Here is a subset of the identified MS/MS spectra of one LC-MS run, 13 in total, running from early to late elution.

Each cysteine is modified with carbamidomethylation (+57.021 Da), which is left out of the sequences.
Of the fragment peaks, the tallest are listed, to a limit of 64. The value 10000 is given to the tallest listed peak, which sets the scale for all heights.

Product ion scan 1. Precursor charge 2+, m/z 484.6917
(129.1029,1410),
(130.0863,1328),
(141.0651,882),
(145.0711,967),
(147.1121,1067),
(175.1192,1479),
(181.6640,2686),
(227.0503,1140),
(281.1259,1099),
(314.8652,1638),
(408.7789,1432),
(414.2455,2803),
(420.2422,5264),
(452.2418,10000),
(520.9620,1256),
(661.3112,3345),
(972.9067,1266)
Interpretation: CM[+15.9949]SCPAAR, 0.90
Assignments:
m/z 661.31: y6
m/z 414.25: y4
m/z 175.12: y1

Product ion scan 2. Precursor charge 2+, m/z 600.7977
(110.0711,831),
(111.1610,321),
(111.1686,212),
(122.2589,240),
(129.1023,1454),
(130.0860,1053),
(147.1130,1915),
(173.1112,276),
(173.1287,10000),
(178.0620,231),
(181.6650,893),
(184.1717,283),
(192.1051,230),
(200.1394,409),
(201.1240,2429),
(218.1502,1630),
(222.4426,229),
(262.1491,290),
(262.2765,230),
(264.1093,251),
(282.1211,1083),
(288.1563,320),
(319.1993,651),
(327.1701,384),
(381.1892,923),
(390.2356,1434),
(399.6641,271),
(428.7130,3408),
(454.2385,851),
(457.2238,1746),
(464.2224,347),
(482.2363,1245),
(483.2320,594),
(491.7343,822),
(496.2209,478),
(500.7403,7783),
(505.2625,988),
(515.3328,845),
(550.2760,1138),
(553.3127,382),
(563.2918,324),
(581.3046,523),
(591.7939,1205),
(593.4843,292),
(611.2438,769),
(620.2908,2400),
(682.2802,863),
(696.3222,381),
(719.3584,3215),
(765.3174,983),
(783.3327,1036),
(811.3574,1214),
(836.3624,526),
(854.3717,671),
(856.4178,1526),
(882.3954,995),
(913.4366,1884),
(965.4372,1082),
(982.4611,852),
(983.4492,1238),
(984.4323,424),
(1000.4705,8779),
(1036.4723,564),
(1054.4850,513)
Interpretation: TVSGHVDDATAK, 0.99
Assignments:
m/z 173.13: a2
m/z 1000.47: y10
m/z 500.74: y10²⁺
m/z 428.71: y8²⁺
m/z 719.36: y7
m/z 201.12: b2
m/z 620.29: y6
m/z 147.11: y1
m/z 913.44: y9
m/z 457.22: y9²⁺
m/z 218.15: y2
m/z 856.42: y8
m/z 129.10: y1-H2O
m/z 390.24: y4
m/z 482.24: b5
m/z 983.45: b10
m/z 811.36: b8
m/z 591.79: precursor-H2O²⁺
m/z 550.28: y11²⁺
m/z 282.12: int SGH
m/z 965.44: b10-H2O
m/z 130.09: y1-NH3
m/z 882.40: b9
m/z 505.26: y5
m/z 381.19: int VSGH
m/z 982.46: y10-H2O
m/z 454.24: a5
m/z 110.07: Imm-H
m/z 491.73: y10-H2O²⁺
m/z 319.20: y3
m/z 1036.47: b11-H2O
m/z 581.30: b6
m/z 1054.49: b11
m/z 200.14: y2-H2O
m/z 327.17: b4-H2O
m/z 553.31: a6
m/z 464.22: b5-H2O
m/z 563.29: b6-H2O
m/z 288.16: b3
m/z 264.11: int SGH-H2O

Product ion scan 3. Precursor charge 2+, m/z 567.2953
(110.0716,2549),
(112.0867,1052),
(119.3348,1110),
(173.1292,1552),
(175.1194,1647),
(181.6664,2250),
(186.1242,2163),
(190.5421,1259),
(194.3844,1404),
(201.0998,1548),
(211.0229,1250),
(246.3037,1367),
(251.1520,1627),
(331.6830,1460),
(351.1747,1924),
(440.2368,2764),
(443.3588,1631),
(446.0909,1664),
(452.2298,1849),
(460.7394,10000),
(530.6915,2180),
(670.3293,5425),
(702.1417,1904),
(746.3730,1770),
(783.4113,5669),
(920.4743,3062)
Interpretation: NVHLTEHGAR, 0.99
Assignments:
m/z 460.74: y8²⁺
m/z 783.41: y7
m/z 670.33: y6
m/z 920.47: y8
m/z 440.24: y4
m/z 110.07: Imm-H
m/z 186.12: a2
m/z 351.17: b3
m/z 452.23: y8-NH3²⁺
m/z 175.12: y1
m/z 251.15: int HL
m/z 112.09: Imm-R-NH3

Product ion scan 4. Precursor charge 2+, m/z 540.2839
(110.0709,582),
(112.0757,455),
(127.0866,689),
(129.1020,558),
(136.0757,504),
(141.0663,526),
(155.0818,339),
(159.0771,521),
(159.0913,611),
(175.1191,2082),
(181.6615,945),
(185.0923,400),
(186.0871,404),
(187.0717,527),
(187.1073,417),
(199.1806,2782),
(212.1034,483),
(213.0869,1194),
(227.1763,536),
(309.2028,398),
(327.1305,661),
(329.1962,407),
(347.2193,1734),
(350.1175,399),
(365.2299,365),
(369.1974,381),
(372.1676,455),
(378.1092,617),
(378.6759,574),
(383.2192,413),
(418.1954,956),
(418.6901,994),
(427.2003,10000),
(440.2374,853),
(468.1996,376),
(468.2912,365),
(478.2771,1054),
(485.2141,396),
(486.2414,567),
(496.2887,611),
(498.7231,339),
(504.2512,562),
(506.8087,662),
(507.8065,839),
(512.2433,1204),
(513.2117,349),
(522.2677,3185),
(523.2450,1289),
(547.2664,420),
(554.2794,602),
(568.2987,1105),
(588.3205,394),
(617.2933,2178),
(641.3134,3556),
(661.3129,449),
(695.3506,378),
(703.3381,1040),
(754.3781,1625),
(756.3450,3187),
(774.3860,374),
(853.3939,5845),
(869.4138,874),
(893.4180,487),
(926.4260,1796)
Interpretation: LLPDSGNAHR, 0.99
Assignments:
m/z 427.20: y8²⁺
m/z 853.39: y8
m/z 641.31: y6
m/z 756.35: y7
m/z 199.18: a2
m/z 175.12: y1
m/z 213.09: int PD
m/z 418.69: y8-NH3²⁺
m/z 418.20: y8-H2O²⁺
m/z 554.28: y5
m/z 110.07: Imm-H
m/z 378.68: y7²⁺
m/z 227.18: b2
m/z 383.22: y3
m/z 186.09: int NA
m/z 185.09: int PD-CO
Likely interfering peptide: GPGDWQAGHR, charge 2, m/z 540.75; its peaks: b2 155.08, b3 212.10, b4 327.13, y3 369.20, y4 440.24, b5 513.21, y5 568.30, y6 754.38, y8 926.43

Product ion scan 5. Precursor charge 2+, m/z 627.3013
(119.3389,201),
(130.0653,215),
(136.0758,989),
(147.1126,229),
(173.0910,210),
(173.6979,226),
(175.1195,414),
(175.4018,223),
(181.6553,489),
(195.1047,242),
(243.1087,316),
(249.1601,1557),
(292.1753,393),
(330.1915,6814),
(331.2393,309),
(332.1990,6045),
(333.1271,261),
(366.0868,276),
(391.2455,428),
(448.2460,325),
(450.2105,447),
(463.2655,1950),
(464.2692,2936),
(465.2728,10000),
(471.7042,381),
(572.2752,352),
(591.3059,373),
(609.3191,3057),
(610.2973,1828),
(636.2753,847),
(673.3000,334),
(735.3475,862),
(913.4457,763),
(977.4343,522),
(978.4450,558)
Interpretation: YINQVADQM[+15.9949]R, 0.90
Assignments:
m/z 249.16: a2
m/z 136.08: Imm-Y
m/z 735.35: y6
m/z 636.28: y5
m/z 913.45: y8-CH4SO
m/z 978.45: y8 13C
m/z 977.43: y8
m/z 450.21: y3
m/z 175.12: y1
m/z 572.28: y5-CH4SO

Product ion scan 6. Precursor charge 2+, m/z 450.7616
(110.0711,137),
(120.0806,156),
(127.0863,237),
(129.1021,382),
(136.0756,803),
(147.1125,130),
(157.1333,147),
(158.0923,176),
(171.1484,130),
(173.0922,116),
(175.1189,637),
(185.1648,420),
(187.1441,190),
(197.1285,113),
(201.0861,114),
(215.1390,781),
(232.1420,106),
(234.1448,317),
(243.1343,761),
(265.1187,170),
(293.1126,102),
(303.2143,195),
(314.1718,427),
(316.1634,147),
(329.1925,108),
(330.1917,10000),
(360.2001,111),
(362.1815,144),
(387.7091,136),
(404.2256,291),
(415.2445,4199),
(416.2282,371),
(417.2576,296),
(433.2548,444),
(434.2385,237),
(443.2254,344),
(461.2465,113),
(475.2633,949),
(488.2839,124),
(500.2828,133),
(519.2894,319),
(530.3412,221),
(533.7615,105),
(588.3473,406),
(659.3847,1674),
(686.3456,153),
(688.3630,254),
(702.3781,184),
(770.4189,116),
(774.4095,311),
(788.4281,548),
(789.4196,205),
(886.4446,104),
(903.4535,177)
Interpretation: LVAELNNK, 0.90
Assignments:
m/z 185.16: a2
m/z 129.10: y1-H2O
m/z 688.36: y6
m/z 147.11: y1
m/z 488.28: y4
m/z 770.42: y7-NH3
Likely interfering peptide: IEAIAATGR, charge 2, m/z 451.26; its peaks: y1 175.12, y2 232.14, b2 243.13, b3 314.17, y4 404.23, y5 475.26, y6 588.35, y7 659.38, y8 788.43

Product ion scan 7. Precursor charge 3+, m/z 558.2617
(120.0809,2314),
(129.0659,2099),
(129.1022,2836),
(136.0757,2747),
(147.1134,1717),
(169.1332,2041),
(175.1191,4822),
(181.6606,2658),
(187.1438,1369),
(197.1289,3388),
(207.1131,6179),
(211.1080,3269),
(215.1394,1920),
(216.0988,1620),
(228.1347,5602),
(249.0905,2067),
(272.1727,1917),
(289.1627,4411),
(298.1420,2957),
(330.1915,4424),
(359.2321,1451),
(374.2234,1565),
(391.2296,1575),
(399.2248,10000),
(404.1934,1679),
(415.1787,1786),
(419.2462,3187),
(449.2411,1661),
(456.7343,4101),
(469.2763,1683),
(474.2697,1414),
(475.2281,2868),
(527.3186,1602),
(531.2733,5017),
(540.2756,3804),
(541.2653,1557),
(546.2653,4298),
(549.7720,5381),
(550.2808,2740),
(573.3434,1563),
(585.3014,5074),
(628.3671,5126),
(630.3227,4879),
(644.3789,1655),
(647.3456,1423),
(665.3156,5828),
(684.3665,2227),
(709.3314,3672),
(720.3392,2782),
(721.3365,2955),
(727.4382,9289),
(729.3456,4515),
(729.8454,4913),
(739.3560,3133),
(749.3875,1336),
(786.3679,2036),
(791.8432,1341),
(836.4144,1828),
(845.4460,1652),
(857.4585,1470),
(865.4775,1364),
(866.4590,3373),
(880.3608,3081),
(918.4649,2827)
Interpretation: TNQTFRDTYAADGGR, 0.99
Assignments:
m/z 665.32: y12²⁺
m/z 729.85: y13²⁺ 13C
m/z 175.12: y1
m/z 729.35: y13²⁺
m/z 289.16: y3
m/z 546.27: y6
m/z 709.33: y7
m/z 475.23: y5
m/z 720.34: y13-H2O²⁺
m/z 136.08: Imm-Y
m/z 120.08: Imm-F
m/z 786.37: y14²⁺
m/z 404.19: y4
m/z 216.10: b2

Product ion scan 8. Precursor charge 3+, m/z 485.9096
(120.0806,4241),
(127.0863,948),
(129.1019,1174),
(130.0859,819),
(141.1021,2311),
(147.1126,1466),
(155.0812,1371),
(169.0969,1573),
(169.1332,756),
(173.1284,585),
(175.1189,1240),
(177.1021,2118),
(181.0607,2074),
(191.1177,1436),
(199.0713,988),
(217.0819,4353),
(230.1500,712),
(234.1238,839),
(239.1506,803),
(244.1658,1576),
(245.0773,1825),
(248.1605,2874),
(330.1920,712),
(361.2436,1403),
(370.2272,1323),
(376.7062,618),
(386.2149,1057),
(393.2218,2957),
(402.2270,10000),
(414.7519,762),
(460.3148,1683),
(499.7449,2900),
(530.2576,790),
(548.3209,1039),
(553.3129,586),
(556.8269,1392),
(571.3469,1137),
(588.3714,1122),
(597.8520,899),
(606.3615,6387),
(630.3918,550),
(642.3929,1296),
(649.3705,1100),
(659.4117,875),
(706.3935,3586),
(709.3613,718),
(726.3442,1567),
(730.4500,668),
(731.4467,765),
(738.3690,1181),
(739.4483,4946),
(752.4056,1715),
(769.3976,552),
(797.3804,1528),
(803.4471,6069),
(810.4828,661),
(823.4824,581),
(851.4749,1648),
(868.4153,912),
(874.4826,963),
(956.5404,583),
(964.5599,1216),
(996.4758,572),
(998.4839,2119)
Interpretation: GFGPVPYSHQPNR, 0.90
Assignments:
m/z 120.08: Imm-F
m/z 499.74: y8²⁺
m/z 998.48: y8
m/z 177.10: a2
m/z 175.12: y1
m/z 738.37: y6
m/z 386.21: y3
m/z 234.12: a3
Likely interfering peptide: DEVRPEAAQVLTK, charge 3, m/z 485.93; its peaks: y1 147.11, b2 245.08, y2 248.16, y3 361.24, y4 460.31, y5 588.37, y6 659.41, b6 726.34, y7 730.45, b7 797.38, b8 868.42, y9 956.54, b9 996.48

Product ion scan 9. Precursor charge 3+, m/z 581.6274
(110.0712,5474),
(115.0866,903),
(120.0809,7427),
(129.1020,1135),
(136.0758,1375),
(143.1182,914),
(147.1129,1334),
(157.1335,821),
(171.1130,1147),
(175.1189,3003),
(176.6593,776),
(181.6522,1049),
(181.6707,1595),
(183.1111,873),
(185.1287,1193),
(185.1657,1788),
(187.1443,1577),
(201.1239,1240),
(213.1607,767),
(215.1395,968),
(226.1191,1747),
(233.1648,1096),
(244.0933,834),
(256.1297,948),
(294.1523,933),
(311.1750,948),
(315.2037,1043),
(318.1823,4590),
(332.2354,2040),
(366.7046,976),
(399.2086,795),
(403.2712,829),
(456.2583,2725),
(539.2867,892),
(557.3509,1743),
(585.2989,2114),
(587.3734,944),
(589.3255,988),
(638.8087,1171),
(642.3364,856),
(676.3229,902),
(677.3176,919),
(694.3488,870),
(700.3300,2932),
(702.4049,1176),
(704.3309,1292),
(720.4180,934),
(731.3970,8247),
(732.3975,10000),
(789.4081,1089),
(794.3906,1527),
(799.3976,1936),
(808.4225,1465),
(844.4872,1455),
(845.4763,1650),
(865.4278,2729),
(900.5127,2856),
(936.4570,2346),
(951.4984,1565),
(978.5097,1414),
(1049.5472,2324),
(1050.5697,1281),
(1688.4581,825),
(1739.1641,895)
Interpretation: HGVMPATLHVDEPSPR, 0.99
Assignments:
m/z 110.07: Imm-H
m/z 175.12: y1
m/z 700.33: y6
m/z 456.26: y4
m/z 936.46: y8
m/z 1049.55: y9
m/z 585.30: y5
m/z 799.40: y7
m/z 794.39: y15-H2O²⁺
m/z 789.41: b8-H2O
m/z 294.15: b3
m/z 676.32: b7-H2O
m/z 399.21: int VMPA

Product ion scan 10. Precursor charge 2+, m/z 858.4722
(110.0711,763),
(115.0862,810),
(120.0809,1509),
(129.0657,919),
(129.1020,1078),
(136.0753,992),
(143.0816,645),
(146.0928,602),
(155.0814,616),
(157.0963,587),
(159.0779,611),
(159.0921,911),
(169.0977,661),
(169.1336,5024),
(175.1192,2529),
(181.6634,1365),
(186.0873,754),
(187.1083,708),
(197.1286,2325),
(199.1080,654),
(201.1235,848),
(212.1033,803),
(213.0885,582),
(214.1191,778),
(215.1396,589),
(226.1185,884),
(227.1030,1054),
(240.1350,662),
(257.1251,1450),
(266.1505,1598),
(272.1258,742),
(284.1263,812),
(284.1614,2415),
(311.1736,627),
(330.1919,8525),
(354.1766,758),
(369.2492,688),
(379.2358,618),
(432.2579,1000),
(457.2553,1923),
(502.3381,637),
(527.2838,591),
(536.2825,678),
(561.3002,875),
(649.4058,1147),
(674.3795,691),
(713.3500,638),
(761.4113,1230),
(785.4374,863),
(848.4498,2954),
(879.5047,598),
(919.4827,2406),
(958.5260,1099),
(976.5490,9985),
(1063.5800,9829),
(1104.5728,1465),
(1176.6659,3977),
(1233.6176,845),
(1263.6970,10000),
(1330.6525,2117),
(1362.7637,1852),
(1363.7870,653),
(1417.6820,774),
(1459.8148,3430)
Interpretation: AGQPVSLSPTEFTLLR, 0.99
Assignments:
m/z 1263.70: y11
m/z 976.55: y8
m/z 1063.58: y9
m/z 169.13: int PV-CO
m/z 1176.67: y10
m/z 1459.81: y13
m/z 175.12: y1
m/z 284.16: int PVS
m/z 197.13: int PV
m/z 1362.76: y12
m/z 266.15: int PVS-H2O
m/z 120.08: Imm-F
m/z 257.13: b3
m/z 649.41: y5
m/z 129.07: b2
m/z 226.12: int QP
m/z 785.44: y14-H2O²⁺
m/z 201.12: int SL
m/z 354.18: b4
m/z 186.09: int GQ
m/z 187.11: int VS
m/z 169.10: int VS-H2O
m/z 199.11: int PT
m/z 502.34: y4
m/z 215.14: int TL
Likely interfering peptide: AAAAELADWMQSPEGQASSLESIGR, charge 3, m/z 859.07; its peaks: b2 143.08, b3 214.12, y4 432.26, b6 527.28, y5 561.30, b8 713.35, y7 761.41, y8 848.45, y9 919.48, y11 1104.57, y12 1233.62

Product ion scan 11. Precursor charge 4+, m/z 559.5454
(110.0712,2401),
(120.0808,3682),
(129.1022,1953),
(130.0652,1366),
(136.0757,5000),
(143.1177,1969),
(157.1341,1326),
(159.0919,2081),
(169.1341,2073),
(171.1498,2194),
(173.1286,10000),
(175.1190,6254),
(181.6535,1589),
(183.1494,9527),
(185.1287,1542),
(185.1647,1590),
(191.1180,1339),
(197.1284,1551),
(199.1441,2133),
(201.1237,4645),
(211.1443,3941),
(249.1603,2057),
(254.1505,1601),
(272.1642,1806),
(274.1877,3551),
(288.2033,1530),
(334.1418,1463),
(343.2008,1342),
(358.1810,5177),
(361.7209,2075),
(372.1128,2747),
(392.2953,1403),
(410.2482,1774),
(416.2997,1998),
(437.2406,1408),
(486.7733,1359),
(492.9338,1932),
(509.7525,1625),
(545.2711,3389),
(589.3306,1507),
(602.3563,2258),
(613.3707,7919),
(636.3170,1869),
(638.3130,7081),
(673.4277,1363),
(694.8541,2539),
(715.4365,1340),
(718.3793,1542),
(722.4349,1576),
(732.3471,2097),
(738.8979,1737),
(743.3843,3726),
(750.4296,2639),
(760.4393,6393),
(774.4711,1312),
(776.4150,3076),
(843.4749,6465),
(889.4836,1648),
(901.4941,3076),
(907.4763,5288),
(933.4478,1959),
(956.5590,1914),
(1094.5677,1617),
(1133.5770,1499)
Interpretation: DGRPKPVPIWAALDTDRGDR, 0.90
Assignments:
m/z 638.31: y11²⁺
m/z 175.12: y1
m/z 743.38: y13²⁺
m/z 545.27: y10²⁺
m/z 750.43: b7
m/z 694.85: y12²⁺
m/z 159.09: Imm-W
m/z 509.75: y9²⁺
m/z 722.43: a7

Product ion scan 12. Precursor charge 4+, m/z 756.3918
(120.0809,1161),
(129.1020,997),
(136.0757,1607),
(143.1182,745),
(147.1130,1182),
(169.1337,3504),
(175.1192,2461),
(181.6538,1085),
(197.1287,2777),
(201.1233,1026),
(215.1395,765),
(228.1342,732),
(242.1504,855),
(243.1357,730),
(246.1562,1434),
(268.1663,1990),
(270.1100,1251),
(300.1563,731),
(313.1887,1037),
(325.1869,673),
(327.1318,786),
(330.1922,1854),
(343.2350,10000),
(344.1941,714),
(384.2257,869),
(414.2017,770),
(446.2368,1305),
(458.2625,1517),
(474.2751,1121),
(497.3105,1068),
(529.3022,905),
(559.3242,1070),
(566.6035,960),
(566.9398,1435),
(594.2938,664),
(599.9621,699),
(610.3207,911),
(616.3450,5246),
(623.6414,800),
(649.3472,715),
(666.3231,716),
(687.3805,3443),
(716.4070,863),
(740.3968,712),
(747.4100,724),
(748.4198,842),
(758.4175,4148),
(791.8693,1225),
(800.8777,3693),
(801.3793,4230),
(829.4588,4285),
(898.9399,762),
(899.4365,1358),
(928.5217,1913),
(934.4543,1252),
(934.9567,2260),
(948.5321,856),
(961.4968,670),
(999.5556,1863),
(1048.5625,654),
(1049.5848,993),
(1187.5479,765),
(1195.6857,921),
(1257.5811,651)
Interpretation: AGVPVFAPHPGASPESGPGDPVAVAAAGLAEAR, 0.90
Assignments:
m/z 616.35: y6
m/z 829.46: y9
m/z 758.42: y8
m/z 687.38: y7
m/z 175.12: y1
m/z 268.17: int PVA
m/z 928.52: y10
m/z 999.56: y11
m/z 246.16: y2
m/z 446.24: y4
m/z 270.11: int PGD
m/z 120.08: Imm-F
m/z 559.32: y5
m/z 313.19: int AVAA
m/z 1195.69: y13
m/z 242.15: int AVA
m/z 327.13: int GPGD
m/z 228.13: b3
m/z 300.16: y6-NH3²⁺
m/z 649.35: int PVFAPH
m/z 344.19: y7²⁺
m/z 740.40: y8-H2O
m/z 325.19: b4
m/z 961.50: y21²⁺

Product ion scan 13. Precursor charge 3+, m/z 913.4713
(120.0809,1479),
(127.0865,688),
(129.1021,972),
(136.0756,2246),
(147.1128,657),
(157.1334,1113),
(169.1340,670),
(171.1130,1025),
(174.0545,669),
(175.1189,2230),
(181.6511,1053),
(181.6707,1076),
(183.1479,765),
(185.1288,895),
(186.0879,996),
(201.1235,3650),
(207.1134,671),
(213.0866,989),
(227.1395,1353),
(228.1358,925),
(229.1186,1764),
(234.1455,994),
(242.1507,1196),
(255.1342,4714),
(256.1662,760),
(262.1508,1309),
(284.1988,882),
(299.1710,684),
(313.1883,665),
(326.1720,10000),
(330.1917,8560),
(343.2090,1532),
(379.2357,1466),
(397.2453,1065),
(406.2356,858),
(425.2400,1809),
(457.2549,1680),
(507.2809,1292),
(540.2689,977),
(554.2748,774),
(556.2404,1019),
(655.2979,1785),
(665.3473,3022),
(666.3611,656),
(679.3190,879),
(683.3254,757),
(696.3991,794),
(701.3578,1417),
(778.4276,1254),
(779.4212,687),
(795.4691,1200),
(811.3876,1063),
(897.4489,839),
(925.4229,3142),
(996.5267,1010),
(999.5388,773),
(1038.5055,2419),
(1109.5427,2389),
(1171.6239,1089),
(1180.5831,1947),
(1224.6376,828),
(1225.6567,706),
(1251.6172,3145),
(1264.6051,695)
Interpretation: LALQAAGAVVAYLDDDNM[+15.9949]LLSATTASK, 0.90
Assignments:
m/z 665.35: y7
m/z 136.08: Imm-Y
m/z 507.28: y5
m/z 778.43: y8
m/z 795.47: b9
m/z 157.13: a2
m/z 234.15: y2
m/z 129.10: y1-H2O
m/z 185.13: b2
m/z 406.24: y4
m/z 696.40: b8
m/z 683.33: y13-NH3²⁺
m/z 147.11: y1

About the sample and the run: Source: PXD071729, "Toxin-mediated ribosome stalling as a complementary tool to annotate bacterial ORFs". Taxonomy: Mycobacterium tuberculosis H37Rv. Protease for the digest: trypsin. The measurements were made on Orbitrap Eclipse.